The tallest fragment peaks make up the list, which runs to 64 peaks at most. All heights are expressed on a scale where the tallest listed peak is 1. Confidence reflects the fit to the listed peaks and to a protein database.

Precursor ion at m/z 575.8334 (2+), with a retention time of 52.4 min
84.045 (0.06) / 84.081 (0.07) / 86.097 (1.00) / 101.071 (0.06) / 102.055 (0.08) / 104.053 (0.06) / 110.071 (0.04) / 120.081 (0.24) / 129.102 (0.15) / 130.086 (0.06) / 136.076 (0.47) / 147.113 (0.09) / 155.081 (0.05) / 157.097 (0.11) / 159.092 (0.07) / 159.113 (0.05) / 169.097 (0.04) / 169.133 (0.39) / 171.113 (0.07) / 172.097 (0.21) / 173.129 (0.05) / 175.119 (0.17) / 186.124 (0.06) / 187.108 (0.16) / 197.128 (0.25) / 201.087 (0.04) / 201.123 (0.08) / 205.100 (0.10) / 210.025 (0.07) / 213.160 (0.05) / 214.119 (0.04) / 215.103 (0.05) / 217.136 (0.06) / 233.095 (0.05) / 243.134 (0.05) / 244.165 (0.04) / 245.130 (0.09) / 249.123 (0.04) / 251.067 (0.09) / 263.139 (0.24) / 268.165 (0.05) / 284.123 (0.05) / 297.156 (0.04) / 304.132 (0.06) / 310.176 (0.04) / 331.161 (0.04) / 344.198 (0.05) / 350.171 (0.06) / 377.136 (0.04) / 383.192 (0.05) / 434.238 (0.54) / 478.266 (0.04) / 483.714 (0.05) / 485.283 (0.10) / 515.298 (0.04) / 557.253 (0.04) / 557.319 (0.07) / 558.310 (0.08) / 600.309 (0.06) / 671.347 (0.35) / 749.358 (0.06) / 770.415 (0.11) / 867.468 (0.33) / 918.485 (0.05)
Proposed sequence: LGIPVADVNPR
Conf.: high
Modifications: none | Chemical formula: C51H87N15O15 | Monoisotopic mass: 1149.6506 Da | Precursor error: +1.4 ppm | Share of listed intensity explained: 38% | Cleavages seen: 7 of 10 | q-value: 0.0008 | Protein: Sodium/potassium-transporting ATPase subunit alpha (PLOB_00019891, A0ABN8RFW7) | Position in protein: 675-685 | Organism: Porites lobata | Observed mass: 1149.652 Da | Order taken from the database: L1-G2, V8-P10
Peak identities:
84.045 (0.06) unassigned / 84.081 (0.07) unassigned / 86.097 (1.00) Imm-L/I / 101.071 (0.06) unassigned / 102.055 (0.08) unassigned / 104.053 (0.06) unassigned / 110.071 (0.04) unassigned / 120.081 (0.24) unassigned / 129.102 (0.15) unassigned / 130.086 (0.06) unassigned / 136.076 (0.47) unassigned / 147.113 (0.09) unassigned / 155.081 (0.05) unassigned / 157.097 (0.11) unassigned / 159.092 (0.07) unassigned / 159.113 (0.05) unassigned / 169.097 (0.04) unassigned / 169.133 (0.39) unassigned / 171.113 (0.07) b2 / 172.097 (0.21) unassigned / 173.129 (0.05) unassigned / 175.119 (0.17) y1 / 186.124 (0.06) unassigned / 187.108 (0.16) unassigned / 197.128 (0.25) unassigned / 201.087 (0.04) unassigned / 201.123 (0.08) unassigned / 205.100 (0.10) unassigned / 210.025 (0.07) unassigned / 213.160 (0.05) unassigned / 214.119 (0.04) unassigned / 215.103 (0.05) unassigned / 217.136 (0.06) unassigned / 233.095 (0.05) unassigned / 243.134 (0.05) unassigned / 244.165 (0.04) unassigned / 245.130 (0.09) unassigned / 249.123 (0.04) unassigned / 251.067 (0.09) unassigned / 263.139 (0.24) unassigned / 268.165 (0.05) int GIP / 284.123 (0.05) unassigned / 297.156 (0.04) unassigned / 304.132 (0.06) unassigned / 310.176 (0.04) unassigned / 331.161 (0.04) unassigned / 344.198 (0.05) unassigned / 350.171 (0.06) unassigned / 377.136 (0.04) unassigned / 383.192 (0.05) int PVAD / 434.238 (0.54) y8++ / 478.266 (0.04) unassigned / 483.714 (0.05) unassigned / 485.283 (0.10) y4 / 515.298 (0.04) unassigned / 557.253 (0.04) unassigned / 557.319 (0.07) unassigned / 558.310 (0.08) unassigned / 600.309 (0.06) y5 / 671.347 (0.35) y6 / 749.358 (0.06) unassigned / 770.415 (0.11) y7 / 867.468 (0.33) y8 / 918.485 (0.05) unassigned

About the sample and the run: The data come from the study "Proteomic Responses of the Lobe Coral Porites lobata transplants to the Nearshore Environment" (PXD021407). Organism(s): Porites lobata. Sample details: material: coral fragment; extract: host S9 post-mitochondrial protein fraction, tryptic digest. Proteolytic enzyme: trypsin. Run on Q Exactive, fragmented with HCD.